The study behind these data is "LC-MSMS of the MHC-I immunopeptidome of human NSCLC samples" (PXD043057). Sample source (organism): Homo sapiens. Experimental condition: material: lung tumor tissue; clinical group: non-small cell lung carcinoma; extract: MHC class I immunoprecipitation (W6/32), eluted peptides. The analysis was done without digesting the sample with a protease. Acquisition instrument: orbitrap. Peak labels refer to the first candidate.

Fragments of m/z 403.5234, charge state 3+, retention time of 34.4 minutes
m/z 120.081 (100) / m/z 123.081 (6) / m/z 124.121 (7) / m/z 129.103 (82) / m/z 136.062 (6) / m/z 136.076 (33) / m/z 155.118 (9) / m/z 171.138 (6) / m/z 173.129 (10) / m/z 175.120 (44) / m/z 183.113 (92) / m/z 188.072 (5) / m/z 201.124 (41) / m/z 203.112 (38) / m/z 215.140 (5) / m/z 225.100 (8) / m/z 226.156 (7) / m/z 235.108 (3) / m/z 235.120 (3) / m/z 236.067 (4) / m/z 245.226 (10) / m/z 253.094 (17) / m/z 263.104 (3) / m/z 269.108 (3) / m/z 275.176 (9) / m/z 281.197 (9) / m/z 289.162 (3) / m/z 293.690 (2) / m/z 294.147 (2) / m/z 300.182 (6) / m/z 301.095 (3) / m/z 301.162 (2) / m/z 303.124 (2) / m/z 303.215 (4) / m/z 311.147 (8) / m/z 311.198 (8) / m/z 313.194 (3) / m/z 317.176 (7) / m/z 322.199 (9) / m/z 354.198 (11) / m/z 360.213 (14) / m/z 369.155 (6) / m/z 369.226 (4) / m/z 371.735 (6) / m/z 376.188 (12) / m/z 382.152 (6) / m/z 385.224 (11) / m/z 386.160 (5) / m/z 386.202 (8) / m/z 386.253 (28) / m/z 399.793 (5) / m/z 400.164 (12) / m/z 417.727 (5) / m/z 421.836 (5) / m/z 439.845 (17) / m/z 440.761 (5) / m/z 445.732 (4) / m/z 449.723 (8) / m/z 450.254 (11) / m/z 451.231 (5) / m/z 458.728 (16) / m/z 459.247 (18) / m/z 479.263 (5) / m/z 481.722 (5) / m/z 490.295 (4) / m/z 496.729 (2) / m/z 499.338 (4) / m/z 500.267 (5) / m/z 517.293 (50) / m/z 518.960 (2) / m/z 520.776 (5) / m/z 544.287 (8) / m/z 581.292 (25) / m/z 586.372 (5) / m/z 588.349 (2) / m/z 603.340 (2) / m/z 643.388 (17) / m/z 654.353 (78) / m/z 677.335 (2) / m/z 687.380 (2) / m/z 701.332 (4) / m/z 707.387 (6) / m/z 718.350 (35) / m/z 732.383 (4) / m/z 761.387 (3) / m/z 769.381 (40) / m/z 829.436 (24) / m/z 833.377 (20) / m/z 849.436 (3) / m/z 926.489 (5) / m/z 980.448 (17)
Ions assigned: [(120.081, "F immonium"), (175.120, "y(1)"), (201.124, "a(2)"), (303.215, "y(2)"), (376.188, "b(3)"), (386.253, "y(3)-64"), (400.164, "int FDH"), (450.254, "y(3)"), (481.722, "y(7)-18^2"), (517.293, "y(4)-64"), (581.292, "y(4)"), (654.353, "y(5)-64"), (718.350, "y(5)"), (769.381, "y(6)-64"), (833.377, "y(6)"), (980.448, "y(7)")]
Candidates, best first:
  EVFDHMM(ox)KR (very likely)
Mods: oxidation on M7
Elemental formula: C51H81N15O15S2
Bonds covered: 7 of 8